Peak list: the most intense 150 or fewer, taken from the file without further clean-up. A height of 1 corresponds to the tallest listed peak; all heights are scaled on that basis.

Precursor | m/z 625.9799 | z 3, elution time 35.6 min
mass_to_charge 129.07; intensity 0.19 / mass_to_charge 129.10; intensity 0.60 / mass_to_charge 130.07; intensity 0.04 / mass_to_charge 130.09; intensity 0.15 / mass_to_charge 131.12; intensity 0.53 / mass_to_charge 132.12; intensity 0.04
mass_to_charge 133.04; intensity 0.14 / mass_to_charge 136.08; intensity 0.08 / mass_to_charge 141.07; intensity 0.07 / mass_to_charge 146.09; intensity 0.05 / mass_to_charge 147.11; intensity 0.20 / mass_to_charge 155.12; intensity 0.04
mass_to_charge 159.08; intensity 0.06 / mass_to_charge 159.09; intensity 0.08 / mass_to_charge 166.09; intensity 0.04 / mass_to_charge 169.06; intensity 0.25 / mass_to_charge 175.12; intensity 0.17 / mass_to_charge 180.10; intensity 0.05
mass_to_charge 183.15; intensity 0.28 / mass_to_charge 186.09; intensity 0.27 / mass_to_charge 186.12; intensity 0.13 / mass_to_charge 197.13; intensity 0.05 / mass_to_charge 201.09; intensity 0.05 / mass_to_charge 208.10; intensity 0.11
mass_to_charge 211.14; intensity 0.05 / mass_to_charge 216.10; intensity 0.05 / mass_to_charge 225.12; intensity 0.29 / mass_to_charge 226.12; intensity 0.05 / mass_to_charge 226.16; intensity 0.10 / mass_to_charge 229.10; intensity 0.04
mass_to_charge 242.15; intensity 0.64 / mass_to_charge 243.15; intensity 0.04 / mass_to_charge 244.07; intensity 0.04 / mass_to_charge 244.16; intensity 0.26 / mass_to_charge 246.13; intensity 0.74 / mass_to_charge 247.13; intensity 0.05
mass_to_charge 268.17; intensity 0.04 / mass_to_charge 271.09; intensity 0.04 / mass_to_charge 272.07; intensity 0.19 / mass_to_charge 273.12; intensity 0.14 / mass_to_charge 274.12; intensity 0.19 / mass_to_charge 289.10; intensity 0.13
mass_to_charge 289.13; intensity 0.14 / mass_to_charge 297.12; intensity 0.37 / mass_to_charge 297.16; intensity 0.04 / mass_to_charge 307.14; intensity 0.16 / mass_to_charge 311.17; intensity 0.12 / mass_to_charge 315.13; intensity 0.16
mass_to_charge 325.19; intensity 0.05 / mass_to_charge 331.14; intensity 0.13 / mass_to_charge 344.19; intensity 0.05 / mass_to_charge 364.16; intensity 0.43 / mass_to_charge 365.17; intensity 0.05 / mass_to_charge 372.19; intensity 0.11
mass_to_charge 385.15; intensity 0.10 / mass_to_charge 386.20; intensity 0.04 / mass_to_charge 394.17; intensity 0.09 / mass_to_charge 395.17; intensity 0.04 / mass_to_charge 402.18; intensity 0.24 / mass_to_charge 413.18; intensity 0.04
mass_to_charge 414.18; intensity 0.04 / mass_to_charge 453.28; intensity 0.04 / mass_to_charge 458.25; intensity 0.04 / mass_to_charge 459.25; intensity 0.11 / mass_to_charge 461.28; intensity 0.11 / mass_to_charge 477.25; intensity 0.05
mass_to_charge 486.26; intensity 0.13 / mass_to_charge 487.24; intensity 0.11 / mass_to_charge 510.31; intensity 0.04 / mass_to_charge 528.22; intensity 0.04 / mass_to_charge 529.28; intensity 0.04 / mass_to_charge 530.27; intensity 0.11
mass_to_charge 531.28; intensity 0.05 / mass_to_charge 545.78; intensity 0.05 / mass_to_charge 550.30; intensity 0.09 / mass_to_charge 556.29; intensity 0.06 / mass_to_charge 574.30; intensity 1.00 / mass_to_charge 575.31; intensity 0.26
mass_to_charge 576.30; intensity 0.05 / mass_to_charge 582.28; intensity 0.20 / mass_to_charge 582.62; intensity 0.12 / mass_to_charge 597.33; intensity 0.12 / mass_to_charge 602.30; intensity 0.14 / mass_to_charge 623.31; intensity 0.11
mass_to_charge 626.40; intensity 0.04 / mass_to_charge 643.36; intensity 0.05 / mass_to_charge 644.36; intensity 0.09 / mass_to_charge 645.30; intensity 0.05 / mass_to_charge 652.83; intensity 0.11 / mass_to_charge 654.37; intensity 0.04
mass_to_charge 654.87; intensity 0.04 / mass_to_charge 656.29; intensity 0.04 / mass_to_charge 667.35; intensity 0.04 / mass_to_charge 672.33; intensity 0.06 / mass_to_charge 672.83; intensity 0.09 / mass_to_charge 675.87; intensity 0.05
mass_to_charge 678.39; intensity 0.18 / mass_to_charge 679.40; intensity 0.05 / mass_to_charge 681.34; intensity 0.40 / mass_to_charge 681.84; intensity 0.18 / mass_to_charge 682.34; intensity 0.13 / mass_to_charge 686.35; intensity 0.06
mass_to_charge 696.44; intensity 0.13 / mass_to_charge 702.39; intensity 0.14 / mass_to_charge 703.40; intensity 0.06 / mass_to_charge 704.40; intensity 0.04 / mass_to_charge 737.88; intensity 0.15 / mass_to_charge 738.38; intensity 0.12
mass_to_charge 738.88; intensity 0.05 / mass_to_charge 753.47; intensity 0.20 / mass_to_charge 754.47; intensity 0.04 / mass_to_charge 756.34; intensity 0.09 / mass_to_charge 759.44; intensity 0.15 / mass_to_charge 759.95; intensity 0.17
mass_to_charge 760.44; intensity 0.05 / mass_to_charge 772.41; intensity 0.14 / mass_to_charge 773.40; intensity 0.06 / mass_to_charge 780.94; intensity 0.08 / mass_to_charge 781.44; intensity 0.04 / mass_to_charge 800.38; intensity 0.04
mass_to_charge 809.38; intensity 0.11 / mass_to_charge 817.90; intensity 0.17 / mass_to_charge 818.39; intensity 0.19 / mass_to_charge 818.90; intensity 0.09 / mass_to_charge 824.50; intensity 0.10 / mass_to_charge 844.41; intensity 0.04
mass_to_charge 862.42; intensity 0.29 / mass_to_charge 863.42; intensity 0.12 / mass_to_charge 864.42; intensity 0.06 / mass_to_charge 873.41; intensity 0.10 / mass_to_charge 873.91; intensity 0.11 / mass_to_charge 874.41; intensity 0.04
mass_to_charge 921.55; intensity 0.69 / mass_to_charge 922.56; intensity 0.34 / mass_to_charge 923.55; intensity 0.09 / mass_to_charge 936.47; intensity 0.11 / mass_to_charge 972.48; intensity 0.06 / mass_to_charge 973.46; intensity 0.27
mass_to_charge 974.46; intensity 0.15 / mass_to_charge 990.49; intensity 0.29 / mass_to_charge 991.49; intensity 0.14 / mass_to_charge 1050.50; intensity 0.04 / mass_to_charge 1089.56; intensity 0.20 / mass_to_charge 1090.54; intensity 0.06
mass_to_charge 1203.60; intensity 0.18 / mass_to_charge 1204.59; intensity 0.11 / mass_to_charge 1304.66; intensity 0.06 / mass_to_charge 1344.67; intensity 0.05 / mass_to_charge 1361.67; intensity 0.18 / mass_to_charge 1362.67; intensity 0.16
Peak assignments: 147.11: y1 +K, 307.14: y2 +C(+57.02), 364.16: y3 +G, 477.25: y4 +I, 574.30: y5 +P, 702.39: y6 +K, 862.42: y7 +C(+57.02), 990.49: y8 +Q, 1089.56: y9 +V, 1203.60: y10 +N, 602.30: y10++, 1304.66: y11 +T, 652.83: y11++, 1361.67: y12 +G, 681.34: y12++, 737.88: y13++ +L, 817.90: y14++ +C(+57.02), 242.15: b2 +IQ, 402.18: b3 +C(+57.02), 129.10: y1-H2O, 130.09: y1-NH3, 289.13: y2-H2O, 973.46: y8-NH3, 487.24: y8-NH3++, 672.33: y12-H2O++, 672.83: y12-NH3++, 809.38: y14-NH3++, 873.41: y15-NH3++, 225.12: b2-NH3, 385.15: b3-NH3, 268.17: internal PIG, 273.12: internal GTN, 331.14: internal C(+57.02)LG, 372.19: internal GTNV, 386.20: internal LGTN, 133.04: imm. C(cam), 243.15: b2 isotope, 365.17: y3 isotope, 575.31: y5 isotope, 681.84: y12++ isotope, 682.34: y12++ 2nd isotope, 703.40: y6 isotope, 738.38: y13++ isotope, 738.88: y13++ 2nd isotope, 873.91: y15-NH3++ isotope, 974.46: y8-NH3 isotope, 991.49: y8 isotope, 1362.67: y12 isotope
Rank 1: IQC(+57.02)LGTNVQC(+57.02)KPIGC(+57.02)K
Posterior probability: 99%
Runners-up: nothing close
Theoretical neutral mass: 1874.9165 Da; Error: +0.7 ppm; Intensity explained: 45%; Bonds covered: 14 of 15; Protein's organism: Dreissena polymorpha

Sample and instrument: The sample was sourced from Dreissena polymorpha. Protein cleavage by trypsin. Data acquired on Q Exactive.